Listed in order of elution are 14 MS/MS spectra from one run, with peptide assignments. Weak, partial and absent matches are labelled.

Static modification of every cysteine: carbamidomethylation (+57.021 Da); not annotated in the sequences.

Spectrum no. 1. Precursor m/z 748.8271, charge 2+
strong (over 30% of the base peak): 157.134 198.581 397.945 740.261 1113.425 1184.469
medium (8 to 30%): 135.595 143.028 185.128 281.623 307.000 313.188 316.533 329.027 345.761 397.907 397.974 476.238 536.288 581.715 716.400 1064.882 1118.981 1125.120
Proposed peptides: not identified

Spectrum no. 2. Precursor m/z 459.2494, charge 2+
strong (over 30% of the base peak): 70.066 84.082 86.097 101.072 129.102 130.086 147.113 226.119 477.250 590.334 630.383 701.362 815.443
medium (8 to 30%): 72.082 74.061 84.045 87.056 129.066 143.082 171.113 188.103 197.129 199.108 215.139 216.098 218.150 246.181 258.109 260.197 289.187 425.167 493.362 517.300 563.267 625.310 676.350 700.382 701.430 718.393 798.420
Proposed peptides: unknown
Several fragments fit a peptide of similar m/z: TPQLGMAAK, charge 2, m/z 458.75; its peaks: 147.113 is y1, 199.108 is b2, 218.150 is y2, 289.187 is y3, 477.250 is y5, 590.334 is y6, 718.393 is y7, 815.443 is y8

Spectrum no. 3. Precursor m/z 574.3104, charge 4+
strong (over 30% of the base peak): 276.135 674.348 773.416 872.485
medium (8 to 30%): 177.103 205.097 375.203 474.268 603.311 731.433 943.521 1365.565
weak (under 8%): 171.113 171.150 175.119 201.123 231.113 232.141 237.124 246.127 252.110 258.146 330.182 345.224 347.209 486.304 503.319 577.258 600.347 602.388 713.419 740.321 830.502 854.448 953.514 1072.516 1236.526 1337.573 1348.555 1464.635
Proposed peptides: {"GFAVVANEIRKLSETSSEQTK": "weak, 45%"}
Ion assignments: 177.103 is a2, 205.097 is b2, 276.135 is b3, 347.209 is a4, 375.203 is b4, 474.268 is b5

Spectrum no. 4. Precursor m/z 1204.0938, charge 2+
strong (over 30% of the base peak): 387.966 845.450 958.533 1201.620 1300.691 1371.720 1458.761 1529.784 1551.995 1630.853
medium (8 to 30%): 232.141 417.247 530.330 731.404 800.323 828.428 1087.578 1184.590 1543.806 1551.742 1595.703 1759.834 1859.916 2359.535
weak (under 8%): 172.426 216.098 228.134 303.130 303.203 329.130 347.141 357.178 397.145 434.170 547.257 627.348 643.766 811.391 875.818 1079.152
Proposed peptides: no reliable match

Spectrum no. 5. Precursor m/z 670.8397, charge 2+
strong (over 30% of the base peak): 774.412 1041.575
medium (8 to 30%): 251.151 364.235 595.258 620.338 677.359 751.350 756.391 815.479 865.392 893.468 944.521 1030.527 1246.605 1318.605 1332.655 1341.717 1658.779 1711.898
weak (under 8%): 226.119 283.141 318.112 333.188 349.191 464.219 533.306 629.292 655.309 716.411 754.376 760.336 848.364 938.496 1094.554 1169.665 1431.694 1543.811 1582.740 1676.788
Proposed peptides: {"KGDYISIDGSTGK": "weak, 60%"}
Ion assignments: 283.141 is b3-H2O, 464.219 is b4, 677.359 is y7
Probable co-eluting peptide: IHLFMGGIGPDGHIAFNEPGSSLASR, charge 4, m/z 670.84; its peaks: 251.151 is b2, 333.188 is y3, 364.235 is b3, 533.306 is y5, 620.338 is y6, 756.391 is b7, 774.412 is y8, 1332.655 is b13

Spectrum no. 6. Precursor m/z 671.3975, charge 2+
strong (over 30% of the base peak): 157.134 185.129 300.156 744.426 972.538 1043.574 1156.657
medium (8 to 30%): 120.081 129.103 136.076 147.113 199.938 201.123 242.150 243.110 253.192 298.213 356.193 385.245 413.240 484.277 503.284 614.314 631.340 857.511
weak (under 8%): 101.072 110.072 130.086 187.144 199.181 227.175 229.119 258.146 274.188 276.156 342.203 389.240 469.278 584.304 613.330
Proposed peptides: none found

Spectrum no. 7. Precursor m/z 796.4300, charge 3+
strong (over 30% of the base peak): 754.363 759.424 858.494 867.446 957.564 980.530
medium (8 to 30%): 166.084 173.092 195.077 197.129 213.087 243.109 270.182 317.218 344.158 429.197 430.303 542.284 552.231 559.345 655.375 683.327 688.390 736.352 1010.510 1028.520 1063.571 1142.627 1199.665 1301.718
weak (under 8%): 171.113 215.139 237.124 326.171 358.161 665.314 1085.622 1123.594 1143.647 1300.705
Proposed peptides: unknown

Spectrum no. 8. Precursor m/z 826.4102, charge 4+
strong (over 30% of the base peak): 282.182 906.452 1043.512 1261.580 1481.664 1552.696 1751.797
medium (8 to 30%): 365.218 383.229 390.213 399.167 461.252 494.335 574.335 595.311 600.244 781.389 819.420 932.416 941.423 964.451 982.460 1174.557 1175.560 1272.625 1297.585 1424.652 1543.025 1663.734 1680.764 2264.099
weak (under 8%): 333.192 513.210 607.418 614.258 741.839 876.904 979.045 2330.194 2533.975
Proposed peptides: {"VLVPAITPDW[+15.9949]NSLEAQAGYSMHSGGMLAGWK": "moderate, 70%", "VLVP[+15.9949]AITPDWNSLEAQAGYSMHSGGMLAGWK": "very weak, 10%", "VLVPAITP[+15.9949]DWNSLEAQAGYSMHSGGMLAGWK": "very weak, 10%"}
Too few site-determining ions to place the modification firmly.
Ion assignments under the best match: 282.182 is PAI internal, 333.192 is y2, 383.229 is PAIT internal, 390.213 is y3, 461.252 is y4, 574.335 is y5, 595.311 is PAITPD internal, 819.420 is y8, 906.452 is y9, 932.416 is y18-NH3^2+, 1043.512 is y10, 1174.557 is y11, 1175.560 is y11 iso1, 1261.580 is y12, 1424.652 is y13, 1481.664 is y14, 1552.696 is y15, 1663.734 is y16-NH3, 1680.764 is y16, 1751.797 is y17

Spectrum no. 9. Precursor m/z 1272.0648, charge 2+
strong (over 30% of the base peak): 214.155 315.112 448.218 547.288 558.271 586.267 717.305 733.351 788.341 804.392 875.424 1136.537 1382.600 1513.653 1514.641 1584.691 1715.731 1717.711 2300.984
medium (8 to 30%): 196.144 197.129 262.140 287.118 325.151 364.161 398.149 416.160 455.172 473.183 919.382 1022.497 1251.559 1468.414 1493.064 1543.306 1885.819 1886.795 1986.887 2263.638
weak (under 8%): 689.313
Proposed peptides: not identified

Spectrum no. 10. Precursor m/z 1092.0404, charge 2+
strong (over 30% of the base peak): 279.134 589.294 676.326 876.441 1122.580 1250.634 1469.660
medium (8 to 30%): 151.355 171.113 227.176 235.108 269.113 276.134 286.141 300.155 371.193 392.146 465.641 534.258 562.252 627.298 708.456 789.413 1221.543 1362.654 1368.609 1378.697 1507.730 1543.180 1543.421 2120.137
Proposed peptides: unassigned

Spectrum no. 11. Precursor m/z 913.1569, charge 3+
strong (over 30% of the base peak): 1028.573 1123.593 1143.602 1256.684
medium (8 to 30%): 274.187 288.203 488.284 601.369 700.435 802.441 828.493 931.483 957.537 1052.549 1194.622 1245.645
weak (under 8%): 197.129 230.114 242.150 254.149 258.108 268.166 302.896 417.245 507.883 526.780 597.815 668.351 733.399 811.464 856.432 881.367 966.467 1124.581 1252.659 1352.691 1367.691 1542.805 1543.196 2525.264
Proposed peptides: unassigned

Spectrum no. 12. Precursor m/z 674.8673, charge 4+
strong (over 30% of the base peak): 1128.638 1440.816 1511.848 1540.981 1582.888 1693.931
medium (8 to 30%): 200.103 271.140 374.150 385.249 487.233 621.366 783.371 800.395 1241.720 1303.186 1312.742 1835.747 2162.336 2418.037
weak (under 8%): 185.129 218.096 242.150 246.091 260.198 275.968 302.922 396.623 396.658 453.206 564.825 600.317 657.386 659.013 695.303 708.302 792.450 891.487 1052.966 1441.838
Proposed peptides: no reliable match
Several fragments fit a peptide of similar m/z: NMQLIEALAQAAGAAIGASRPVAETLK, charge 4, m/z 674.37; its peaks: 246.091 is b2, 260.198 is y2, 374.150 is b3, 487.233 is b4, 600.317 is b5, 800.395 is b7, 1128.638 is y11, 1241.720 is y12, 1440.816 is y15, 1511.848 is y16, 1582.888 is y17

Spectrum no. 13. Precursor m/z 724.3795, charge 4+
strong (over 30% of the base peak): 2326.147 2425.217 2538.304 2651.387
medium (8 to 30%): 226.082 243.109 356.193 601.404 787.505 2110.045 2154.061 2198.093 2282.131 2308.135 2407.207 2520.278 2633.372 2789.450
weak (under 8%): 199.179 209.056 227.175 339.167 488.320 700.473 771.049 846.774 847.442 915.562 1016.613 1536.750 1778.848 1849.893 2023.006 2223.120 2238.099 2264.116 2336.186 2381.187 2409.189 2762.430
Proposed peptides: no reliable match

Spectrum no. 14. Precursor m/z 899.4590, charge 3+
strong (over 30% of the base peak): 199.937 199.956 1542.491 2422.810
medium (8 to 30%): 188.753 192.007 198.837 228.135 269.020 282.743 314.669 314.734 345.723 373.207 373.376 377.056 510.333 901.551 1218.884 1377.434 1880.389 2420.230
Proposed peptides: no confident match

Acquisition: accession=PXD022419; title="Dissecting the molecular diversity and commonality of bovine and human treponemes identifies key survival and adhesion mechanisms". Conditions of this sample: organism: Treponema phagedenis; material: cell pellet. The digestion used trypsin. Acquisition instrument: Q Exactive.